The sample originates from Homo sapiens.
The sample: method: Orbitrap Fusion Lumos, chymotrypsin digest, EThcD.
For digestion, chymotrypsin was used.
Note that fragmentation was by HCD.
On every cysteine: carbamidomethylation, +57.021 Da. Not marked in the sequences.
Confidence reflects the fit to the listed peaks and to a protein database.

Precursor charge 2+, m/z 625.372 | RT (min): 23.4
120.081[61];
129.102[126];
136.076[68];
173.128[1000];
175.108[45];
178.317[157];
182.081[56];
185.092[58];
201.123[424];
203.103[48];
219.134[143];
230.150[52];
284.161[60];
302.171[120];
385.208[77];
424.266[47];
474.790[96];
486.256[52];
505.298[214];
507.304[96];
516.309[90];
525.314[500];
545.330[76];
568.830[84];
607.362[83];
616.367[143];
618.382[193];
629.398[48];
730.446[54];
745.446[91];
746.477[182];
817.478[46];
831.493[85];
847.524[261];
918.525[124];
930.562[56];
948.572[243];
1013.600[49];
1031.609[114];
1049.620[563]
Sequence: SITTTKIKGTSL
Estimated probability: 99%
Mods: none
Formula: C54H100N14O19
Explained intensity: 82%
Bond coverage: 8 of 11
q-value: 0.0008
Species: Bos taurus
Order not fixed by the main ion series: S1-I2, K8-G9, S11-L12
Peak assignments: a2 = 173.128, int. TT-28 = 175.108, int. TT-18 = 185.092, b2 = 201.123, int. TT = 203.103, y2 = 219.134, int. TK = 230.150, b3-18 = 284.161, b3 = 302.171, b4-18 = 385.208, y8^2 = 424.266, y9^2 = 474.790, b5-18 = 486.256, y5 = 505.298, b10-18^2 = 507.304, b10^2 = 516.309, y10^2 = 525.314, p-18^2 = 616.367, y6 = 618.382, b7 = 745.446, y7 = 746.477, y8 = 847.524, b9 = 930.562, y9 = 948.572, b10-18 = 1013.600, b10 = 1031.609, y10 = 1049.620